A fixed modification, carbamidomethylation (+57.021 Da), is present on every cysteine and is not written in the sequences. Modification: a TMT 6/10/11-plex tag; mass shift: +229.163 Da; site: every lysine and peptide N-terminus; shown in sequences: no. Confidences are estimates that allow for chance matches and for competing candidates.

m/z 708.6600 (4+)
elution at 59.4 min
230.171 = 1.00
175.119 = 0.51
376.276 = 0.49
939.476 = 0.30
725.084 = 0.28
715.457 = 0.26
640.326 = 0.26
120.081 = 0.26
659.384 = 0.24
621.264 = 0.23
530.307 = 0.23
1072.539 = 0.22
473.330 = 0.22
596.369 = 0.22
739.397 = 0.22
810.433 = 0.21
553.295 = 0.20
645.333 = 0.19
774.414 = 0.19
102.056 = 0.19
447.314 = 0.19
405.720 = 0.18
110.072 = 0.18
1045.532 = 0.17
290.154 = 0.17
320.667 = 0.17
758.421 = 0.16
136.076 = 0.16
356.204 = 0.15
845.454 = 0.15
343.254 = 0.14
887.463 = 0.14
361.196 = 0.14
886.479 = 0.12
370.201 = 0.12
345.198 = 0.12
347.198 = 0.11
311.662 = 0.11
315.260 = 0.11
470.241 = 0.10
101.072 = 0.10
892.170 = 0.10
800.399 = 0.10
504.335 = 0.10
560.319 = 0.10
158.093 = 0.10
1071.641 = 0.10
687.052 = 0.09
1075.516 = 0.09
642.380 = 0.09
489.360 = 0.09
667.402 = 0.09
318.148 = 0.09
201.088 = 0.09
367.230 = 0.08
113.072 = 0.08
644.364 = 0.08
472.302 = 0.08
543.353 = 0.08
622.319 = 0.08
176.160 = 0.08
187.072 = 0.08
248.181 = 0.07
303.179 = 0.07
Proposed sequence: LELAEKKATDAEADVASLNR
Estimated probability: 0.90
Calculated monoisotopic mass: 2830.6009 Da
Explained intensity: 32%
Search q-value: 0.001
Protein: Tropomyosin alpha-1 chain (Tpm1, P58771)
Species: Mus musculus
Measured neutral mass: 2830.611 Da
Residues whose order the peaks leave open: L3-D10, A11-E12, A16-N19
Interpreted peaks: Imm-E (102.056) | y1-NH3 (158.093) | y1 (175.119) | whole tag (230.171) | a1 (315.260) | b1 (343.254) | b2 (472.302) | y5 (560.319) | b10^3+ (596.369) | y6 (659.384) | b14^3+ (725.084) | y7 (774.414) | y8 (845.454) | y10 (1045.532)

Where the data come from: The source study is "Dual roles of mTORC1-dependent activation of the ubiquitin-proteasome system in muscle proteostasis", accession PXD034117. Sample from Mus musculus. The sample: material: skeletal muscle. Protease for the digest: trypsin. These spectra were measured on Q Exactive HF.